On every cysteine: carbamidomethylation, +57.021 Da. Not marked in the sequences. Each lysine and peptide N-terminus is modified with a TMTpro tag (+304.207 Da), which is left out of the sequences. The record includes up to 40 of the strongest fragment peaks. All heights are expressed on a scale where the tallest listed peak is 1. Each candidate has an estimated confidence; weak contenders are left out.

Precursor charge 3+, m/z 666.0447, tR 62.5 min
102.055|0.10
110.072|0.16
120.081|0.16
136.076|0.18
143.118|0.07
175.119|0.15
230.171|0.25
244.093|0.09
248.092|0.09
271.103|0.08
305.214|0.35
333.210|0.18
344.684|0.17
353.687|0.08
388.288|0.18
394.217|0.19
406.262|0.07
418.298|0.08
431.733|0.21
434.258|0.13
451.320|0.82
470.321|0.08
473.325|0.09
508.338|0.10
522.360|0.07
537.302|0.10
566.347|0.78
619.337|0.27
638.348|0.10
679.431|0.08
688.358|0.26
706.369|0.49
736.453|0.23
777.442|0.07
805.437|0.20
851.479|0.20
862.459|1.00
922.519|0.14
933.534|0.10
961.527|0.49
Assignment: EGQSVGVIADGIDK [confident]
Formula: C74[13C]14H148N18[15N]4O29
Monoisotopic mass: 1995.1134 Da
Precursor mass error: -0.5 ppm
Intensity explained: 68%
Backbone bonds with an ion: 12 of 13
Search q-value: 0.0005
Observed mass: 1995.112 Da
Residues the ladder does not order: G2-Q3
Ions assigned: 102.055: immonium E; 244.093: internal ADG; 305.214: tag ion; 406.262: a1+; 434.258: b1+; 451.320: y1+; 566.347: y2+; 619.337: b3+; 679.431: y3+; 688.358: b4-H2O+; 706.369: b4+; 736.453: y4+; 777.442: a5+; 805.437: b5+; 851.479: y5+; 862.459: b6+; 922.519: y6+; 933.534: a7+; 961.527: b7+

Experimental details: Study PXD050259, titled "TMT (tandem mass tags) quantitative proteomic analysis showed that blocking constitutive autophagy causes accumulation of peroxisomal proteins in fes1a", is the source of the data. Material from Arabidopsis thaliana was analysed. The peptides come from proteins digested with trypsin. Acquisition: HCD on Q Exactive HF.